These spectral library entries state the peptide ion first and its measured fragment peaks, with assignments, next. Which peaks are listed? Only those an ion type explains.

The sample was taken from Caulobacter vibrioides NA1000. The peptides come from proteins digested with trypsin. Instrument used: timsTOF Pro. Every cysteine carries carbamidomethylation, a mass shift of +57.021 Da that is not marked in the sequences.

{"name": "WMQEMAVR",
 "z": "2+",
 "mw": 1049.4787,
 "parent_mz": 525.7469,
 "productMz": [290.130, 345.228, 358.183, 446.182, 476.271, 558.195, 587.296, 605.304, 715.364, 716.334, 733.365, 847.395, 864.407],
 "h": [1280, 428, 507, 280, 1706, 365, 1146, 3686, 395, 1116, 9999, 255, 4372],
 "ion": ["a2", "y3", "y6-H2O++", "b3", "y4", "b4-NH3", "y5-H2O", "y5", "y6-H2O", "y6-NH3", "y6", "y7-NH3", "y7"]}
Certainty: very strong, 99%

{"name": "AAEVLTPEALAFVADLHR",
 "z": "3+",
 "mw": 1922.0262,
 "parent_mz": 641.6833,
 "productMz": [227.103, 272.124, 298.140, 328.149, 343.199, 371.191, 399.187, 411.226, 425.265, 482.260, 484.273, 540.289, 611.329, 710.396, 857.463, 928.504, 1041.588, 1112.623, 1338.722, 1439.769, 1552.857],
 "h": [504, 2049, 2524, 623, 1093, 1348, 679, 1149, 1070, 1393, 634, 2435, 4768, 2339, 2480, 4055, 804, 1155, 9999, 5493, 2015],
 "ion": ["int. PE", "b3", "int. PEA", "int. TPE", "a4", "b4", "int. TPEA", "int. PEAL", "y3", "int. PEALA", "b5", "y4", "y5", "y6", "y7", "y8", "y9", "y10", "y12", "y13", "y14"]}
Certainty: very strong, 99%